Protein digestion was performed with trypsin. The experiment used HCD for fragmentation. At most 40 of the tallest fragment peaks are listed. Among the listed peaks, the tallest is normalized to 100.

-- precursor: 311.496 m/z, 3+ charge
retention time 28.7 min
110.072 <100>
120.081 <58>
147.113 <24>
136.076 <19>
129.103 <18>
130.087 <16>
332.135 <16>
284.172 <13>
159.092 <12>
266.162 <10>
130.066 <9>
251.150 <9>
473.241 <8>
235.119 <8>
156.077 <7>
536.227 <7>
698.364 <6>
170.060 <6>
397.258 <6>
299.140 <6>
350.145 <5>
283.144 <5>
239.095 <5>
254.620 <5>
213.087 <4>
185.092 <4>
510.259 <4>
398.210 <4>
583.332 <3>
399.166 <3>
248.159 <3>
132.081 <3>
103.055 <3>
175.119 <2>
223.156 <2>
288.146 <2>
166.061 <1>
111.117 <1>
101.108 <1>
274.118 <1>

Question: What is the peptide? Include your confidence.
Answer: HPDWLHK
Conf.: confident, 99%
Alternative assignments: none close

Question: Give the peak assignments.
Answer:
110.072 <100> immonium H
120.081 <58> ?
147.113 <24> y1
136.076 <19> ?
129.103 <18> y1-H2O
130.087 <16> y1-NH3
332.135 <16> b3-H2O
284.172 <13> y2
159.092 <12> immonium W
266.162 <10> y2-H2O
130.066 <9> ?
251.150 <9> int(LH)
473.241 <8> ?
235.119 <8> b2
156.077 <7> ?
536.227 <7> b4
698.364 <6> y5
170.060 <6> ?
397.258 <6> y3
299.140 <6> ?
350.145 <5> b3
283.144 <5> ?
239.095 <5> ?
254.620 <5> ?
213.087 <4> int(PD)
185.092 <4> int(PD-CO)
510.259 <4> ?
398.210 <4> y6^2
583.332 <3> y4
399.166 <3> int(PDW)
248.159 <3> ?
132.081 <3> ?
103.055 <3> ?
175.119 <2> ?
223.156 <2> int(LH-CO)
288.146 <2> ?
166.061 <1> ?
111.117 <1> ?
101.108 <1> immonium K
274.118 <1> ?

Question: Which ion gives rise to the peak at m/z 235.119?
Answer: The signal at m/z 235.119 is annotated b2: the first 2 residues (HP), charge 1+.